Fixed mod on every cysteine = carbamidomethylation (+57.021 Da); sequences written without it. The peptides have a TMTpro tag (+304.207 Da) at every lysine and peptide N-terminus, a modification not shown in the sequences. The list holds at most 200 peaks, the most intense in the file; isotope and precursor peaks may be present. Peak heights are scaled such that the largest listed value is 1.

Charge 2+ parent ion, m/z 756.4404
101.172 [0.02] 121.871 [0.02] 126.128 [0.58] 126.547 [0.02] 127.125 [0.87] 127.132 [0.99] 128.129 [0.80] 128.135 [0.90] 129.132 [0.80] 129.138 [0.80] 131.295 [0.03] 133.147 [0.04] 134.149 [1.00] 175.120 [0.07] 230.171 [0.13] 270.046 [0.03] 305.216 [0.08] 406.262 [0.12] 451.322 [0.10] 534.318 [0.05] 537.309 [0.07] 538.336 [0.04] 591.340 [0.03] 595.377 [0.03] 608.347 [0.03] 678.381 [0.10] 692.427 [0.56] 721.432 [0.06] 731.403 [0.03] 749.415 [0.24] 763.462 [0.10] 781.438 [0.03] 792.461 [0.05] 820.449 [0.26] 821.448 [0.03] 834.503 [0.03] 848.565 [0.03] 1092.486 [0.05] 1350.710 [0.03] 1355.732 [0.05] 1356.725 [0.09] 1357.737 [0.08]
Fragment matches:
126.128,reporter
127.125,reporter
127.132,reporter
128.129,reporter
128.135,reporter
129.132,reporter
129.138,reporter
133.147,reporter
134.149,reporter
305.216,cleaved tag
406.262,b1
451.322,y1
534.318,b2
591.340,b3
595.377,y3
678.381,b4
692.427,y4
731.403,b5-H2O
749.415,b5
763.462,y5
820.449,b6
821.448,b6 13C
834.503,y6
Sequence: TQGSAAPGSK
ID confidence: 0.99
Mods: only the fixed ones | Molecular formula: C52[13C]14H112N14[15N]4O21 | Calculated mass: 1510.8601 Da | Matched intensity: 90% | Bond coverage: 8 of 9 | Protein match: Transmembrane protein 41B (Tmem41b, Q8K1A5) | Protein positions: 27-36 | Protein's organism: Mus musculus | Precursor neutral mass: 1510.866 Da | Order taken from the database: G8-S9

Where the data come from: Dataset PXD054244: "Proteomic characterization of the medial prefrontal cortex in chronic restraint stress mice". Source species: Mus musculus. Sample conditions: material: medial prefrontal cortex. Digest: trypsin. Instrument used: Orbitrap Fusion Lumos.